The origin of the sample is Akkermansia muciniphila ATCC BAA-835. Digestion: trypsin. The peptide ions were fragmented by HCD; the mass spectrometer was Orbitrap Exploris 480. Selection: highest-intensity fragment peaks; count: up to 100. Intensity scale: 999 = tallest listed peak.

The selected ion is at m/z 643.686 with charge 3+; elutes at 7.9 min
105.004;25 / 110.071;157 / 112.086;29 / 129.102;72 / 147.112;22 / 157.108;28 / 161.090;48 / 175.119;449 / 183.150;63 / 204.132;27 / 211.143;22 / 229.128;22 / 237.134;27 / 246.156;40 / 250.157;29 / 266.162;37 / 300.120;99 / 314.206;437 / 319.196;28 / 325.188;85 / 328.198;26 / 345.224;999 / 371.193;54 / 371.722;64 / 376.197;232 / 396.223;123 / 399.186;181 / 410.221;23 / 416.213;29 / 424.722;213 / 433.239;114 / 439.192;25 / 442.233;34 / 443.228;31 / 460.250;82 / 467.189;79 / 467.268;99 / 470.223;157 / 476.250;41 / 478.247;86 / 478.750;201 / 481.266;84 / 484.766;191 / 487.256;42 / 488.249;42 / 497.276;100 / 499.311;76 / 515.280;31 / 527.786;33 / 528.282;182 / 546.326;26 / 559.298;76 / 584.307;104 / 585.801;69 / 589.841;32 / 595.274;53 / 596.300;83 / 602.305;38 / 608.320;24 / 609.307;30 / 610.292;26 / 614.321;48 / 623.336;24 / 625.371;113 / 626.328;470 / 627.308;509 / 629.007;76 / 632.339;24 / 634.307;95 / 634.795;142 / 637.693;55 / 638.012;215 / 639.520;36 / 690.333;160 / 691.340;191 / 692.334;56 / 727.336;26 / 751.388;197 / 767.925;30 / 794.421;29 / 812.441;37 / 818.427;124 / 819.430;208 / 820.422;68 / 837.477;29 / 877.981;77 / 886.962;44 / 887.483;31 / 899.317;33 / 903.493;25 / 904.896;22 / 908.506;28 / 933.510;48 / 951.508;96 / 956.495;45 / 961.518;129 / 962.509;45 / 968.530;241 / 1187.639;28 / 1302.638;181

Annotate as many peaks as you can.
ion	m/z
y1	175.12
y4	499.31
y4++	250.16
y5++	314.21
y6++	371.72
y8	968.53
y8++	484.77
y10++	589.84
y13++	767.93
b5	623.34
b6	751.39
b6++	376.20
b7++	424.72
b8	961.52
b8++	481.27
b10	1187.64
b11	1302.64
b15++	877.98
y1-H2O	157.11
y8-NH3	951.51
y8-NH3++	476.25
b7-NH3++	416.21
b10-NH3++	585.80
precursor-H2O+++	637.69
precursor-NH3+++	638.01
internal-VQP	325.19
internal-PEDK	470.22
immonium H	110.07
immonium R-NH3	112.09

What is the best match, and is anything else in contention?
THREVQPIPEDKPARR (0.99)
Likely interfering peptide: DDVHKMAQANR, 2+, precursor 642.81. Ions: b4 467.19, y5 559.30, y6 690.33, y7 818.43